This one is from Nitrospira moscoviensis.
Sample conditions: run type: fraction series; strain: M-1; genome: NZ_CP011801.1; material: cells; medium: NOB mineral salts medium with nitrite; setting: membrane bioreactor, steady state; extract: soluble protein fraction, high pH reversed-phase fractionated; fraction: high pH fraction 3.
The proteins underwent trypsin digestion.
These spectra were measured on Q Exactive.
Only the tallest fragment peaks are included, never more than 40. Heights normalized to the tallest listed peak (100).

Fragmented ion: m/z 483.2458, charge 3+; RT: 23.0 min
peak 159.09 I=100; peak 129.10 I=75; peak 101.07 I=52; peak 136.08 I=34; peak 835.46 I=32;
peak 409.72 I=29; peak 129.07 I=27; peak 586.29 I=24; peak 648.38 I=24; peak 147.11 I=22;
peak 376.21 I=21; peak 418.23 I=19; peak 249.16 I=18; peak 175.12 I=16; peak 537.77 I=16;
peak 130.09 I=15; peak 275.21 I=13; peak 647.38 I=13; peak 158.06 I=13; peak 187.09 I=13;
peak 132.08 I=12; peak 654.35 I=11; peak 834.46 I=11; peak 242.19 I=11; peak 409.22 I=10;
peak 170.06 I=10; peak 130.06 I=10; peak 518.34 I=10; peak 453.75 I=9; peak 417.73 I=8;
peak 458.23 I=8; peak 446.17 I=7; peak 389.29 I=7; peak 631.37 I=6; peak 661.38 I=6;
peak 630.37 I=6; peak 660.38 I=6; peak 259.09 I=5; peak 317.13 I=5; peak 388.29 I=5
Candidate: YLPSQQADRVDR
How sure: high
Modifications: none
Elemental formula: C61H98N20O21
Backbone bonds with an ion: 3 of 11
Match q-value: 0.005
Protein: 3-oxoacyl-[acyl-carrier-protein] synthase 2 (fabF, A0A0K2GCE9)
Measured neutral mass: 1446.716 Da
Order not fixed by the main ion series: Y1-L2, S4-D11
Fragment assignments: 101.07 (imm(Q)); 136.08 (imm(Y)); 175.12 (y1); 249.16 (a2); 537.77 (y9²⁺); 586.29 (y10²⁺)